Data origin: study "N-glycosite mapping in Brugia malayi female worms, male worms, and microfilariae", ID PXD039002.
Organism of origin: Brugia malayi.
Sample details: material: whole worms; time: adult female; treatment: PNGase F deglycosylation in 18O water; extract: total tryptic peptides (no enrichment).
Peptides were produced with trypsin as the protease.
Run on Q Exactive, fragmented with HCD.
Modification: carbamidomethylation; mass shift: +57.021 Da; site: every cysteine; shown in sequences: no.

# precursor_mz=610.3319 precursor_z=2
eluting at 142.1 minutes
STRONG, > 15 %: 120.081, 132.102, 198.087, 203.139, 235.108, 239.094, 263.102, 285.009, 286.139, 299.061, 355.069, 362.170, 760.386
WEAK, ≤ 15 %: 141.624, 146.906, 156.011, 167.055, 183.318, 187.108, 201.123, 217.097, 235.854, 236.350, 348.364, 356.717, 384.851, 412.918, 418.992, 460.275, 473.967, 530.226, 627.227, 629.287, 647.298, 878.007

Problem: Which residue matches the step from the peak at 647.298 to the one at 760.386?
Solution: Here the gap is 113.088, a match for leucine or isoleucine (L/I) with its residue mass of 113.084.

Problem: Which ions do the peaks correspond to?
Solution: 132.102 y1 +L; 203.139 y2 +A; 460.275 y5 +LGS; 263.102 b2 +FD; 362.170 b3 +V; 647.298 b6 +IGD; 760.386 b7 +L; 629.287 b6-H2O; 235.108 a2; 286.139 internal IGD; 120.081 immonium F

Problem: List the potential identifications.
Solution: FDVIGDLLGSAL
ID confidence: high

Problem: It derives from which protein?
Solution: TEP1-F (Bma-tep-1, A0A4E9FF11), residues 1009 to 1020; it is shared, with other genes numbering 1.

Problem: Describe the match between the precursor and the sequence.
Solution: The error is -0.3 ppm, given a calculated m/z of 610.3321.